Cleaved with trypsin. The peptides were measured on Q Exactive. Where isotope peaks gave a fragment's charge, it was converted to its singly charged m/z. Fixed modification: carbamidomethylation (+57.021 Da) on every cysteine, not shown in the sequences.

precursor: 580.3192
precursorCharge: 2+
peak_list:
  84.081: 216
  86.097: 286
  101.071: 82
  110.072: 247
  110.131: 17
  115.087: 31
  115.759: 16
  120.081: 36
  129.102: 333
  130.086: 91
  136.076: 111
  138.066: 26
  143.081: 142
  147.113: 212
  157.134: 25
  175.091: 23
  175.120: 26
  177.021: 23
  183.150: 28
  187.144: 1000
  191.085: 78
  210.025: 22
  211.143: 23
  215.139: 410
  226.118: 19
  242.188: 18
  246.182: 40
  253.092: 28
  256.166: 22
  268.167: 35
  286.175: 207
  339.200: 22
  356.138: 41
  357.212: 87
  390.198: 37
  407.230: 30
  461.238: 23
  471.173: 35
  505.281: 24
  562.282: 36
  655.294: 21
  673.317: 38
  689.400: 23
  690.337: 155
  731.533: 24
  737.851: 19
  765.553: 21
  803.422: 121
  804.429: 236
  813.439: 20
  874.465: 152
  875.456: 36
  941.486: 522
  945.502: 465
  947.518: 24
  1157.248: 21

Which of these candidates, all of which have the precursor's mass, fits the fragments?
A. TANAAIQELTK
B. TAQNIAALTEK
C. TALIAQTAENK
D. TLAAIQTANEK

The answer is D. The b and y ions that match come to 1 for A, 1 for B, 7 for C and 11 for D.

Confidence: very strong, 99%
Ion assignments:
immonium K-NH3 84.08
immonium L/I 86.10
immonium Q 101.07
int. AA-CO 115.09
y1-H2O 129.10
y1-NH3 130.09
int. AA 143.08
y1 147.11
a2 187.14
b2 215.14
int. LAA 256.17
b3-H2O 268.17
b3 286.18
b4-H2O 339.20
b4 357.21
y3 390.20
y4 461.24
y5 562.28
y6-NH3 673.32
y6 690.34
y7 803.42
y8 874.47
y9 945.50